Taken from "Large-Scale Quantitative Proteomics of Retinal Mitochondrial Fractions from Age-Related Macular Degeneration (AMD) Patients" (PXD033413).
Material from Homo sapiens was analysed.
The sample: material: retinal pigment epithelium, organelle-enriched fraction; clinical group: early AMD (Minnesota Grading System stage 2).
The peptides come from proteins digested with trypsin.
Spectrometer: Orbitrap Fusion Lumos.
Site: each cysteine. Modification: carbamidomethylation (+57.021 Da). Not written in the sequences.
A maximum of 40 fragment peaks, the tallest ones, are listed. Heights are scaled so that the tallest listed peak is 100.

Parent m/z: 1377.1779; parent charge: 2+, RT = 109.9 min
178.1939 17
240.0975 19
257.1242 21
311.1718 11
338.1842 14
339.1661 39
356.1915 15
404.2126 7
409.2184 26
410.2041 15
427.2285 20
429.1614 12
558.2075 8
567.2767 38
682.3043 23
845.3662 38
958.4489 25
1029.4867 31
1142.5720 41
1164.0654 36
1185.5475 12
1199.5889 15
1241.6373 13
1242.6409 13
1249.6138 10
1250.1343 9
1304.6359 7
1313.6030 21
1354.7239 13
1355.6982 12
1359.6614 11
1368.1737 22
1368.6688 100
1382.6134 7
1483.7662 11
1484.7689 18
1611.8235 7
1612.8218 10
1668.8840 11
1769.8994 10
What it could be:
1. QQVAPTDDETGKELVLALYDYQEK: near certain, 99%
Elemental formula: C121H189N29O44 | Theoretical neutral mass: 2752.3443 Da | Explained intensity: 84% | Backbone bonds with an ion: 14 of 23 | Protein: Spectrin alpha chain, non-erythrocytic 1 (SPTAN1, Q13813) | Measured neutral mass: 2752.341 Da | Residues the ladder does not order: P5-T10, G11-K12, Q22-K24
Labelled peaks: b2-NH3 (240.0975), b2 (257.1242), b3-H2O (338.1842), b3-NH3 (339.1661), b3 (356.1915), y3 (404.2126), b4-H2O (409.2184), b4-NH3 (410.2041), b4 (427.2285), int PTDD (429.1614), int PTDDE (558.2075), y4 (567.2767), y5 (682.3043), y6 (845.3662), y7 (958.4489), y8 (1029.4867), y9 (1142.5720), y20^2+ (1164.0654), y21^2+ (1199.5889), y10 (1241.6373), y10 13C (1242.6409), y23-NH3^2+ (1304.6359), y11 (1354.7239), prec-H2O^2+ (1368.1737), prec-NH3^2+ (1368.6688), b13-NH3 (1382.6134), y12 (1483.7662), y12 13C (1484.7689), y14 (1668.8840)